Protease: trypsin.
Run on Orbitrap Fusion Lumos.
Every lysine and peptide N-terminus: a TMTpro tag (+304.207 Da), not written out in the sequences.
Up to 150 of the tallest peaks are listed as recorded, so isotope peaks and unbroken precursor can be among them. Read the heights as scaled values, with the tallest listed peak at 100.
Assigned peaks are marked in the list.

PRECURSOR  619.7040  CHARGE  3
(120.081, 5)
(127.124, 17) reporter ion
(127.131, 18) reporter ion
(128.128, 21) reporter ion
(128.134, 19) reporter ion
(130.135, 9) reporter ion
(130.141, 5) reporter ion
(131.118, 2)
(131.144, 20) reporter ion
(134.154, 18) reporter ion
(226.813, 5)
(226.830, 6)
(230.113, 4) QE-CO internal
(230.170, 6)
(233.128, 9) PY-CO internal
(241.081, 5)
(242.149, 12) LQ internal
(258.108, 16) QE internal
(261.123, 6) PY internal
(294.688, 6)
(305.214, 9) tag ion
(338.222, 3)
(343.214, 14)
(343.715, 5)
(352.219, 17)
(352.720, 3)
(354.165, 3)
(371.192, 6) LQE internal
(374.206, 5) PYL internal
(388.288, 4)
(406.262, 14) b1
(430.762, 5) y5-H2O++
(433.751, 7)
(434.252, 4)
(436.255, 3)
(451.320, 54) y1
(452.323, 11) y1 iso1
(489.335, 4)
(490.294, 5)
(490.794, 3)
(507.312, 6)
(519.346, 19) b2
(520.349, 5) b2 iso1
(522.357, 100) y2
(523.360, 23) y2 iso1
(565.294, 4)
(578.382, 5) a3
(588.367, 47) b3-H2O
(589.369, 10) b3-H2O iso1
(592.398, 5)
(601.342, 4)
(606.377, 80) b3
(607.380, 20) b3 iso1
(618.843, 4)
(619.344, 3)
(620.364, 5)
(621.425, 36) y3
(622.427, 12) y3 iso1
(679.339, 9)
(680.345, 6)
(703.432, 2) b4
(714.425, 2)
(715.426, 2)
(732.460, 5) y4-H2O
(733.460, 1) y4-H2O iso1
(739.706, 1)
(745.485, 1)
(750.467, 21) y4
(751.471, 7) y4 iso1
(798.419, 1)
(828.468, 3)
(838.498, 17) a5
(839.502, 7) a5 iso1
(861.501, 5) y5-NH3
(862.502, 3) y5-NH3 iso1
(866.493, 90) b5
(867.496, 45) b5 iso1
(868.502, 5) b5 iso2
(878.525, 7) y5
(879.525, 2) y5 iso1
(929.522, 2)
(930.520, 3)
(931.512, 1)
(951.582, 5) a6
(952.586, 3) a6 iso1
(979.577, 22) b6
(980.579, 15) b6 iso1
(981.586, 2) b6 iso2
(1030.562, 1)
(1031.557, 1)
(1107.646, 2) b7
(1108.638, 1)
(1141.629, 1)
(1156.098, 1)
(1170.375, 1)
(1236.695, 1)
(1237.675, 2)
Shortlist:
  TLSPYLQEVAK	99%
Mods: only the fixed ones | Calculated monoisotopic mass: 1856.0904 Da | Precursor error: -0.1 ppm | Share of listed intensity explained: 83% | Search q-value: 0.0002 | Measured neutral mass: 1856.090 Da | Order not fixed by the main ion series: none
Probably co-isolated: MENFTTNLNQLAR, 3+, precursor 619.33. Ions: 565.294 is b2, 601.342 is y5, 679.339 is b3, 714.425 is y6, 828.468 is y7, 1030.562 is y9